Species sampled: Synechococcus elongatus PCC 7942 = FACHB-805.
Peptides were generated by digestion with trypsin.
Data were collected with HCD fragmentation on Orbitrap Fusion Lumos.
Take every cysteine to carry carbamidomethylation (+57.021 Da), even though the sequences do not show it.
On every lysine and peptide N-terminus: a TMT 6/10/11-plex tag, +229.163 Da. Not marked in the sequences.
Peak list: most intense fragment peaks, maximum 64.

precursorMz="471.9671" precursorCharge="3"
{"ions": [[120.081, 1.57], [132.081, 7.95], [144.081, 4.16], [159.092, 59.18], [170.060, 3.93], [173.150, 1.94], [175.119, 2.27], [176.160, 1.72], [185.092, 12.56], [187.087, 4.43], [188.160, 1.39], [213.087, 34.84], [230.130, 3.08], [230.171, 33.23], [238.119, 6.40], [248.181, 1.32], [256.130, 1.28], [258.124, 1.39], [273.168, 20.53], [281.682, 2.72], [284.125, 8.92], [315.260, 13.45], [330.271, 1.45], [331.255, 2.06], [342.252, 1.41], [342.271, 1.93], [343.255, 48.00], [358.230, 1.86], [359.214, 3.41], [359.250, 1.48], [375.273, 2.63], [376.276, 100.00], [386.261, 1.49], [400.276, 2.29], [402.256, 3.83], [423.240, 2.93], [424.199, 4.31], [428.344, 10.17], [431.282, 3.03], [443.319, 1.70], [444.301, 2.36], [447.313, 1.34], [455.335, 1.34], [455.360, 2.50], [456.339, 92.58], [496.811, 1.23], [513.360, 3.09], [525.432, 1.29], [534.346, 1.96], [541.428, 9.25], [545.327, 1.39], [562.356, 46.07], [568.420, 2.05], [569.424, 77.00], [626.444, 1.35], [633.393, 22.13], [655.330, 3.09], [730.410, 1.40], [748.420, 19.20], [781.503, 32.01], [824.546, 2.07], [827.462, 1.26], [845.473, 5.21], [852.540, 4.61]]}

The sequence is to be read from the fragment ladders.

A precursor at m/z 471.9671 with charge 3+ means a neutral mass of 1412.879 Da.

y series, C-terminal residue first, counted from water plus a proton (19.018):
y1 376.276: +357.258 = K(+229.16)
y2 562.356: +186.080 = W
y3 633.393: +71.037 = A
y4 748.420: +115.027 = D
y5 845.473: +97.053 = P
Remainder from the last y ion to MH+: 568.41 = residues left unassigned

b series, read from the N-terminus, starting from a proton (1.007):
b1 343.255: +342.248 = L/I with the terminal +229.16
b2 456.339: +113.084 = L/I
b3 569.424: +113.085 = L/I
b5 781.503: +212.079 = a gap that fits D + P (order open)
b6 852.540: +71.037 = A
(MH+ - H2O) less the final b ion: 543.34 = a gap that fits K(+229.16) + W (order open)

Result: LLLPDAWK, 1412.880 Da (calculated). The steps do not tell L from I, so the letters chosen there are not shown by the ladders.

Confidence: 99%
Interpreted peaks: 159.092 [immonium W], 185.092 [internal-PD-CO], 213.087 [internal-PD], 230.130 [internal-AW-CO], 230.171 [whole tag], 258.124 [internal-AW], 273.168 [y2-NH3²⁺], 281.682 [y2²⁺], 284.125 [internal-PDA], 315.260 [a1], 343.255 [b1], 359.250 [y1-NH3], 376.276 [y1], 423.240 [y5²⁺], 428.344 [a2], 456.339 [b2], 541.428 [a3], 545.327 [y2-NH3], 562.356 [y2], 569.424 [b3], 633.393 [y3], 730.410 [y4-H2O], 748.420 [y4], 781.503 [b5], 824.546 [a6], 827.462 [y5-H2O], 845.473 [y5], 852.540 [b6]